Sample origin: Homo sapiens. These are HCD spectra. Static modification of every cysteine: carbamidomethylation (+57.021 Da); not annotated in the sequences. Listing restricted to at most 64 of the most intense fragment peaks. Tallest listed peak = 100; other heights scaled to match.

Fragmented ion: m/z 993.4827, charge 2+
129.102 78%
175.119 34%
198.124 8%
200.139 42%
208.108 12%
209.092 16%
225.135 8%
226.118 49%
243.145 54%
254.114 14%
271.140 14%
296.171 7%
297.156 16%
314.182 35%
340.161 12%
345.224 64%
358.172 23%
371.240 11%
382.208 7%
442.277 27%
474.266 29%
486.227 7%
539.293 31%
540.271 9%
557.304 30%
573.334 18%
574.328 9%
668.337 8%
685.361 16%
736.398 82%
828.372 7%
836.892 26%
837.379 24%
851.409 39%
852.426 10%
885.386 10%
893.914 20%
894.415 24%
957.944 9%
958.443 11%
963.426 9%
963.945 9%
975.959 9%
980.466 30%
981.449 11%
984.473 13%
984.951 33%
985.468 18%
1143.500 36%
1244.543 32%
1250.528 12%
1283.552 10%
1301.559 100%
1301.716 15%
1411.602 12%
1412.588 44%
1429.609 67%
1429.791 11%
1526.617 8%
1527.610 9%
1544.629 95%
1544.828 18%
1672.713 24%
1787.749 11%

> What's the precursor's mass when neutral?
It comes to 1984.951 Da, via (m/z − 1.00728) × 2.

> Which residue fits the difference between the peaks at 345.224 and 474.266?
Spacing 129.042 -> glutamate (E), residue mass 129.043.

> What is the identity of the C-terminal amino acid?
R, that is, arginine.

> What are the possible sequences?
AKNKDQGTYEDYVEGLR (0.99)

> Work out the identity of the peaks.
175.119 -> y1 | 345.224 -> y3 | 474.266 -> y4 | 573.334 -> y5 | 736.398 -> y6 | 980.466 -> y8 | 836.892 -> y14 2+ | 893.914 -> y15 2+ | 200.139 -> b2 | 314.182 -> b3 | 442.277 -> b4 | 557.304 -> b5 | 685.361 -> b6 | 828.372 -> y14-NH3 2+ | 296.171 -> b3-H2O | 297.156 -> b3-NH3 | 539.293 -> b5-H2O | 668.337 -> b6-NH3 | 984.473 -> p-H2O 2+ | 358.172 -> int. NKD | 371.240 -> int. KNK | 486.227 -> int. NKDQ | 894.415 -> y15 2+ iso1

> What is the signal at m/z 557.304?
m/z 557.304 is b5: the first 5 residues (AKNKD), charge 1+.

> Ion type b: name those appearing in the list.
b2, b3, b4, b5 and b6.

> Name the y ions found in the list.
y1, y3, y4, y5, y6, y8, y14 and y15.